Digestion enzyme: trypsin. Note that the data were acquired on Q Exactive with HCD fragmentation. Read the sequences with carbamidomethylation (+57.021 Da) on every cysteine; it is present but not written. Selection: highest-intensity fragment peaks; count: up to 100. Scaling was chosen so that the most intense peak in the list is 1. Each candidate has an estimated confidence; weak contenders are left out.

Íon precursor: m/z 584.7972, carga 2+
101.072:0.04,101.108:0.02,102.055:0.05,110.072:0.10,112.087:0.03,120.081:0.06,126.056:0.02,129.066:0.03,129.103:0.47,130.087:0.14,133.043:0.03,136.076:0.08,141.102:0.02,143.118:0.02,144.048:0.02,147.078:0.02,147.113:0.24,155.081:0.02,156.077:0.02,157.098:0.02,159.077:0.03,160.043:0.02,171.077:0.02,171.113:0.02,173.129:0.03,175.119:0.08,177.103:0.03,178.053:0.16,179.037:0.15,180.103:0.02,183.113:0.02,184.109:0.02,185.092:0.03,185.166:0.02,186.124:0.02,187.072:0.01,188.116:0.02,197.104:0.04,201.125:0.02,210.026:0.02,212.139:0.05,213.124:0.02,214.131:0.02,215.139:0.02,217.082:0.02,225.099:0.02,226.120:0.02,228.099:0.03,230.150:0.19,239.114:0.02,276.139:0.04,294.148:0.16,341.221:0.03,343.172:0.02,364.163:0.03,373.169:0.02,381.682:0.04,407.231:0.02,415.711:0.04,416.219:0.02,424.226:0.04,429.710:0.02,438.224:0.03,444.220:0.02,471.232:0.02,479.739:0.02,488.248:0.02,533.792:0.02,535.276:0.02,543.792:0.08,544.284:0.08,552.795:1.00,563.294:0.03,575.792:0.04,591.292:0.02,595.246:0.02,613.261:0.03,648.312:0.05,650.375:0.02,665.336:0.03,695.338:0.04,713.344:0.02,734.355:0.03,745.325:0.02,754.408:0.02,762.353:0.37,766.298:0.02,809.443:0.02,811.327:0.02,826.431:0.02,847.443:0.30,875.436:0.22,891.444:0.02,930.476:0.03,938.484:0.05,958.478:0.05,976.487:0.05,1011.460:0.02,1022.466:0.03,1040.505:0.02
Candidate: GRETFGNIM[+15.9949]K
Confidence in the match: 99%
Alternative assignments: none
Modified residues: oxidation on M9
Precursor error: +7.9 ppm
Share of listed intensity explained: 63%
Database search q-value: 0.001
Neutral mass: 1167.580 Da
Fragment assignments: imm K = 101.108; imm E = 102.055; imm R-NH3 = 112.087; imm F = 120.081; y1-H2O = 129.103; y1-NH3 = 130.087; y1 = 147.113; b2-NH3 = 197.104; b2 = 214.131; y2-CH4SO = 230.150; y2-H2O = 276.139; y2 = 294.148; b3 = 343.172; b7-NH3++ = 373.169; b7++ = 381.682; y3 = 407.231; b8-NH3++ = 429.710; b8++ = 438.224; b4 = 444.220; precursor-CH4SO++ = 552.795; a5 = 563.294; precursor-H2O++ = 575.792; b5 = 591.292; b6 = 648.312; a7 = 734.355; b7-NH3 = 745.325; b7 = 762.353; a8 = 847.443; b8 = 875.436; b9-CH4SO = 958.478; b9 = 1022.466